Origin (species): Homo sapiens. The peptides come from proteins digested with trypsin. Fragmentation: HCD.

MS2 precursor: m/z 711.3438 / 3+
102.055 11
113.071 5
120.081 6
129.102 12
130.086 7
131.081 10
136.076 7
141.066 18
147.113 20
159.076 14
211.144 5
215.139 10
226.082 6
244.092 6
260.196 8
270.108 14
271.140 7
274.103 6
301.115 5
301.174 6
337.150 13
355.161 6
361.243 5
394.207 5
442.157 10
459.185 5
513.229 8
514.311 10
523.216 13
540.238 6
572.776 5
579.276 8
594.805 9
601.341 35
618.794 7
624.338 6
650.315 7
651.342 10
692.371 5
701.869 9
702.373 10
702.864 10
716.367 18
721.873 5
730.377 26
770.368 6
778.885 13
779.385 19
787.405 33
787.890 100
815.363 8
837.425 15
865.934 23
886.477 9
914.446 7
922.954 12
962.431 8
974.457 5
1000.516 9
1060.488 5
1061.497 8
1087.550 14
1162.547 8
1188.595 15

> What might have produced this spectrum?
1) GTENGVN(+0.98)GTLTSNVADSPRNK | 0.99

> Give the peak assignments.
147.113	y1
131.081	y2++
514.311	y4
601.341	y5
301.174	y5++
716.367	y6
787.405	y7
394.207	y7++
886.477	y8
1000.516	y9
1087.550	y10
1188.595	y11
594.805	y11++
651.342	y12++
701.869	y13++
730.377	y14++
787.890	y15++
837.425	y16++
865.934	y17++
922.954	y18++
159.076	b2
459.185	b5
129.102	y1-H2O
130.086	y1-NH3
778.885	y15-H2O++
779.385	y15-NH3++
914.446	y18-NH3++
141.066	b2-H2O
270.108	b3-H2O
442.157	b5-NH3
540.238	b6-H2O
215.139	int. TL
226.082	int. EN-H2O
244.092	int. EN
271.140	int. NGV
274.103	int. N(+0.98)GT
301.115	int. ENG
102.055	E immonium
702.373	y13++ 13C

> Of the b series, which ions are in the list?
b2 and b5.

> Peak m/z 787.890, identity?
m/z 787.890 is assigned as y15++, that is, the last 15 residues (NGTLTSNVADSPRNK), charge 2+.

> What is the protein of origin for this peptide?
Translocating chain-associated membrane protein 1 (TRAM1, Q15629), residues 349 to 369.

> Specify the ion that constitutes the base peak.
The signal at m/z 787.890 corresponds to y15++, namely the last 15 residues (NGTLTSNVADSPRNK), charge 2+.